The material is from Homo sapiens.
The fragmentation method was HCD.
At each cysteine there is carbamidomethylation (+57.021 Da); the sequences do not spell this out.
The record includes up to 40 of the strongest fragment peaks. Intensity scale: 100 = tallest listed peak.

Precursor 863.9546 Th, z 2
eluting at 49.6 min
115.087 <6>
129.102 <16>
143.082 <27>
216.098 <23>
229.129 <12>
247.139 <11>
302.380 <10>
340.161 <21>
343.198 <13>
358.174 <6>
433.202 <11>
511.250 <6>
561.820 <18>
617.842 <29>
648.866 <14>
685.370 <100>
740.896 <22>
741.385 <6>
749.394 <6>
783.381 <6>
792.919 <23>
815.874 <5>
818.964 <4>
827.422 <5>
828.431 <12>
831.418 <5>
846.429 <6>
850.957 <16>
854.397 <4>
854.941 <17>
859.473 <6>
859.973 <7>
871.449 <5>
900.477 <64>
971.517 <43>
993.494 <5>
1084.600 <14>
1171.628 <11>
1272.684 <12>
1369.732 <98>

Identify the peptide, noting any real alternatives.
AASQPTSLAPEKLREE
Estimated confidence: secure
Other contenders: none in contention

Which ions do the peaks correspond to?
433.202 is y3 +REE, 900.477 is y7, 971.517 is y8 +A, 1084.600 is y9 +L, 1171.628 is y10 +S, 1272.684 is y11 +T, 1369.732 is y12 +P, 685.370 is y12++, 749.394 is y13++ +Q, 792.919 is y14++ +S, 828.431 is y15++ +A, 143.082 is b2 +AA, 358.174 is b4 +SQ, 827.422 is b9, 740.896 is y13-NH3++, 340.161 is b4-H2O, 115.087 is a2, 854.941 is p-H2O++, 216.098 is int. SQ